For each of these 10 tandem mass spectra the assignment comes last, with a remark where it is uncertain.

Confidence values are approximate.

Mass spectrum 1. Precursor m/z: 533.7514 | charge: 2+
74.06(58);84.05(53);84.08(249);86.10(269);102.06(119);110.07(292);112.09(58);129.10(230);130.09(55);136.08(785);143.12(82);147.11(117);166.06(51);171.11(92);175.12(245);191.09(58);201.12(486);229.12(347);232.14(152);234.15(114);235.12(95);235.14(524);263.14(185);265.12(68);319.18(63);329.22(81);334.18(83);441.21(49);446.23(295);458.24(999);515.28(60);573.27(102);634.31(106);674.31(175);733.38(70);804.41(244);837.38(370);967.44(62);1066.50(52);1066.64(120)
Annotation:
* 74.06 = imm(T)
* 84.05 = imm(E-H2O)
* 102.06 = imm(E)
* 112.09 = imm(R-NH3)
* 136.08 = imm(Y)
* 175.12 = y1+
* 201.12 = a2+
* 229.12 = b2+
* 232.14 = y2+
* 265.12 = internal YT
* 441.21 = y4-NH3+
* 458.24 = y4+
* 573.27 = y5+
* 674.31 = y6+
* 837.38 = y7+
Sequence: VEYTDPEGR as its M+1 isotope
Confidence: 0.90
Theoretical neutral mass: 1064.4775 Da; Measured neutral mass: 1065.488 Da (M+1 peak)

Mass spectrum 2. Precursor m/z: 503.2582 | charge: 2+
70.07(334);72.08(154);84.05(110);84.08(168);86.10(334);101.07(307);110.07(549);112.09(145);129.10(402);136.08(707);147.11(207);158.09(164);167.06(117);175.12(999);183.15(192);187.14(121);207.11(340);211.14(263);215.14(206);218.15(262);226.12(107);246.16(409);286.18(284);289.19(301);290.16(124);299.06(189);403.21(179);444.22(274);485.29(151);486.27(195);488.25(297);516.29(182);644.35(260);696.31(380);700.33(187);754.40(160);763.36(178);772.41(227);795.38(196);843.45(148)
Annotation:
* 70.07 = imm(P)
* 72.08 = imm(V)
* 86.10 = imm(L/I)
* 110.07 = imm(H)
* 112.09 = imm(R-NH3)
* 158.09 = y1-NH3+
* 175.12 = y1+
* 183.15 = a2+
* 211.14 = b2+
* 444.22 = y4+
* 696.31 = y6+
* 795.38 = y7+
Sequence: PLVHDGPDR
Confidence: 0.98
Theoretical neutral mass: 1004.5039 Da; Precursor mass error: -2.1 ppm; Measured neutral mass: 1004.502 Da

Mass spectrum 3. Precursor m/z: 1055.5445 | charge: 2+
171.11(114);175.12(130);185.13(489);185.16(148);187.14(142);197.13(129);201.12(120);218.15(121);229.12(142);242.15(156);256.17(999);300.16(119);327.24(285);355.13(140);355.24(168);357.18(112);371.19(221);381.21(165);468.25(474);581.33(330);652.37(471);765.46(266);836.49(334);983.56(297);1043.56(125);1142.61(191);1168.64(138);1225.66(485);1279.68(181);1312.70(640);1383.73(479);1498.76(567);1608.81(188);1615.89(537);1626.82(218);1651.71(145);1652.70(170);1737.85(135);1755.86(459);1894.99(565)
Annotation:
* 171.11 = internal AV
* 185.13 = b2+
* 201.12 = y2-NH3+
* 218.15 = y2+
* 229.12 = internal VE
* 242.15 = internal AAV
* 256.17 = b3+
* 300.16 = internal AVE
* 327.24 = a4+
* 355.24 = b4+
* 357.18 = internal VEQ
* 371.19 = internal AAVE
* 381.21 = y3+
* 468.25 = y4+
* 581.33 = y5+
* 652.37 = y6+
* 765.46 = y7+
* 836.49 = y8+
* 983.56 = y9+
* 1168.64 = y11+
* 1225.66 = y12+
* 1312.70 = y13+
* 1383.73 = y14+
* 1498.76 = y15+
* 1608.81 = y16-H2O+
* 1626.82 = y16+
* 1737.85 = y17-H2O+
* 1755.86 = y17+
Sequence: IAAVEQDASGNAFALALSYAK
Confidence: 0.99
Theoretical neutral mass: 2109.0742 Da; Precursor mass error: +0.1 ppm; Measured neutral mass: 2109.074 Da

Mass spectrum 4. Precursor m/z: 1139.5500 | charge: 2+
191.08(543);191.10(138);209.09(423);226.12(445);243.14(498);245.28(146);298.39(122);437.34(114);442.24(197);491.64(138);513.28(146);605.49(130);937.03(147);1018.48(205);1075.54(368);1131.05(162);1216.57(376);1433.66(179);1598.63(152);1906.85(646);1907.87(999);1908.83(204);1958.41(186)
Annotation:
* 226.12 = b2-NH3+
* 243.14 = b2+
* 442.24 = y4+
* 513.28 = y5+
* 1216.57 = y13+
* 1906.85 = y19+
Sequence: NKKPDYVTDSAASGSGWATGHK as its M+1 isotope
Confidence: 0.60
Measured neutral mass: 2277.085 Da (M+1 peak)

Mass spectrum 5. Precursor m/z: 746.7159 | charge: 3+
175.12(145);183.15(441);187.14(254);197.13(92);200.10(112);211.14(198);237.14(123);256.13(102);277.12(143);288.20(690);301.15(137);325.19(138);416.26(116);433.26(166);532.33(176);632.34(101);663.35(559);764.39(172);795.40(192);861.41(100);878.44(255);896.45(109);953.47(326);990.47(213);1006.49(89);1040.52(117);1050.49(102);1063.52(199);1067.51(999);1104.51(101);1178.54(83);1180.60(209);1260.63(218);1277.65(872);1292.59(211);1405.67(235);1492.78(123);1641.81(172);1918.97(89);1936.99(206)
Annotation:
* 175.12 = y1+
* 200.10 = b3+
* 256.13 = internal GTP
* 288.20 = y2+
* 301.15 = b4+
* 433.26 = internal PVVH
* 532.33 = internal PVVHV
* 663.35 = y5+
* 764.39 = y6+
* 861.41 = y7-NH3+
* 878.44 = y7+
* 1006.49 = y9+
* 1063.52 = y10+
* 1178.54 = y11+
* 1292.59 = y12+
* 1405.67 = y13+
* 1641.81 = y15+
* 1918.97 = y18-H2O+
* 1936.99 = y18+
Sequence: AAGTPVVHVINDGGANTPYDIR as its M+1 isotope
Confidence: 0.99
Theoretical neutral mass: 2236.1236 Da; Measured neutral mass: 2237.126 Da (M+1 peak)

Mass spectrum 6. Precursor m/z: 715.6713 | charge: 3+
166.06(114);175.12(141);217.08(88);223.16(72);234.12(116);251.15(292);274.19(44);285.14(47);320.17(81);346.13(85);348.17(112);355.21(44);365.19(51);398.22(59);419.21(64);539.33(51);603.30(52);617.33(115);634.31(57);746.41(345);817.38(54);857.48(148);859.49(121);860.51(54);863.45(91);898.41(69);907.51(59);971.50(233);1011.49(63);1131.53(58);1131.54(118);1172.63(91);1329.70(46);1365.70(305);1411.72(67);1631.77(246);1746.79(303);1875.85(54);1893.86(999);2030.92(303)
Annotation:
* 175.12 = y1+
* 217.08 = internal TD
* 223.16 = a2+
* 251.15 = b2+
* 285.14 = internal HF
* 398.22 = b3+
* 617.33 = y5+
* 1131.54 = y9+
* 1631.77 = y14+
* 1746.79 = y15+
* 1875.85 = y16-H2O+
* 1893.86 = y16+
* 2030.92 = y17+
Sequence: LHFDVNATDRDQDAELER as its M+1 isotope
Confidence: 0.90
Theoretical neutral mass: 2142.9930 Da; Measured neutral mass: 2143.992 Da (M+1 peak)

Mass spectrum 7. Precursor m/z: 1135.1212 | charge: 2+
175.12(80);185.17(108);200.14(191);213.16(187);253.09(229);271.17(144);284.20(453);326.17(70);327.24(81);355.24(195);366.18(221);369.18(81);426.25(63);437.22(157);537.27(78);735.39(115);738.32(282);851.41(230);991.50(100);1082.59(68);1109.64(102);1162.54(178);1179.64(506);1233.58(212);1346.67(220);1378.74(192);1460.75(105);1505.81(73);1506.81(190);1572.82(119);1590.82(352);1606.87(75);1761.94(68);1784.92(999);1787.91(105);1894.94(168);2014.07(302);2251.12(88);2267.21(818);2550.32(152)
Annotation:
* 185.17 = a2+
* 213.16 = b2+
* 284.20 = b3+
* 326.17 = internal PDL
* 327.24 = a4+
* 355.24 = b4+
* 1162.54 = y10+
* 1233.58 = y11+
* 1346.67 = y12+
* 1784.92 = y16+
Sequence: VIAAKPDLILAGDMQDEQVLK as its M+2 isotope
Confidence: 0.90
Theoretical neutral mass: 2266.2243 Da; Measured neutral mass: 2268.228 Da (M+2 peak)

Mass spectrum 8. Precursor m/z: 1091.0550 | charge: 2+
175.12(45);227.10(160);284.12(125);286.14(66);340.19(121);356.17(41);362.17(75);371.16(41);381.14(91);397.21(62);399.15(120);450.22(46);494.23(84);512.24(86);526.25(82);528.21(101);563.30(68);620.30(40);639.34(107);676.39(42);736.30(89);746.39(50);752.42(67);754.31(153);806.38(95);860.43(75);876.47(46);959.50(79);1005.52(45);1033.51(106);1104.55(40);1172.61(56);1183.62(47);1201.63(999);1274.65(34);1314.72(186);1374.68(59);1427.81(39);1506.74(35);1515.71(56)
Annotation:
* 227.10 = internal PE
* 284.12 = internal GPE
* 286.14 = internal LDG
* 340.19 = internal PEL
* 356.17 = b3+
* 397.21 = internal GPEL
* 399.15 = internal DGPE
* 450.22 = y4+
* 526.25 = internal PVEAE
* 528.21 = b5+
* 563.30 = y5+
* 639.34 = internal PVEAEI
* 676.39 = y6+
* 736.30 = b7-H2O+
* 754.31 = b7+
* 876.47 = y8+
* 1005.52 = y9+
* 1183.62 = y11-H2O+
* 1201.63 = y11+
* 1314.72 = y12+
* 1427.81 = y13+
Sequence: C(+39.99)VLDGPELIPVEAEILSSEK
Confidence: 0.70
Measured neutral mass: 2180.095 Da

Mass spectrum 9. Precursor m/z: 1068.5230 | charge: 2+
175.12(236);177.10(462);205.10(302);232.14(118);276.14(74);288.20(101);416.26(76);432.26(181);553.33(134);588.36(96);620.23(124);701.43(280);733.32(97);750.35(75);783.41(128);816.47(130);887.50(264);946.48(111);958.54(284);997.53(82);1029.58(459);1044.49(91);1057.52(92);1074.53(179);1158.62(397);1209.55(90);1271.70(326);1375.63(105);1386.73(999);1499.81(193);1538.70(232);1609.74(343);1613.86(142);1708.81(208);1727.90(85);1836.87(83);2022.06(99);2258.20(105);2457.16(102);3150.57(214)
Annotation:
* 175.12 = y1+
* 232.14 = y2+
* 432.26 = y4+
* 620.23 = b6-NH3+
* 701.43 = y7+
* 733.32 = b7-NH3+
* 750.35 = b7+
* 816.47 = y8+
* 887.50 = y9+
* 958.54 = y10+
* 1029.58 = y11+
* 1158.62 = y12+
* 1271.70 = y13+
* 1386.73 = y14+
* 1499.81 = y15+
* 1613.86 = y16+
* 1727.90 = y17+
Sequence: STGYNNIDLEAAADLGVTVGR
Confidence: 0.90
Theoretical neutral mass: 2135.0495 Da; Precursor mass error: -8.4 ppm; Measured neutral mass: 2135.031 Da

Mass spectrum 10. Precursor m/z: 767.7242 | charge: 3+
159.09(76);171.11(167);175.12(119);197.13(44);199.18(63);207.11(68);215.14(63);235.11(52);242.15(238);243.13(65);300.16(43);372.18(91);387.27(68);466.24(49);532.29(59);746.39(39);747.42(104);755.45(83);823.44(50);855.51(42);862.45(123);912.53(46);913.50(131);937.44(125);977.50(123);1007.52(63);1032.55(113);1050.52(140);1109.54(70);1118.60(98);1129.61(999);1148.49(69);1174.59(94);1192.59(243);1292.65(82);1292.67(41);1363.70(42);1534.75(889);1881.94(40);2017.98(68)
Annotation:
* 175.12 = y1+
* 207.11 = a2+
* 235.11 = b2+
* 532.29 = y5+
* 855.51 = y8+
* 862.45 = y17++
* 912.53 = y9+
Sequence: SFVAGDPADPATQMGPLISAAQR as its M+1 isotope
Confidence: 0.85
Theoretical neutral mass: 2299.1267 Da; Measured neutral mass: 2300.151 Da (M+1 peak)

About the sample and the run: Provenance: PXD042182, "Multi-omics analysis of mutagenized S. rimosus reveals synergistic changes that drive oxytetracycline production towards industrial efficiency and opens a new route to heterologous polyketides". The origin of the sample is Streptomyces rimosus subsp. rimosus. The digest was prepared with trypsin. MS used: Q Exactive HF. Fragment peaks have been charge-reduced to 1+ wherever their charge could be determined.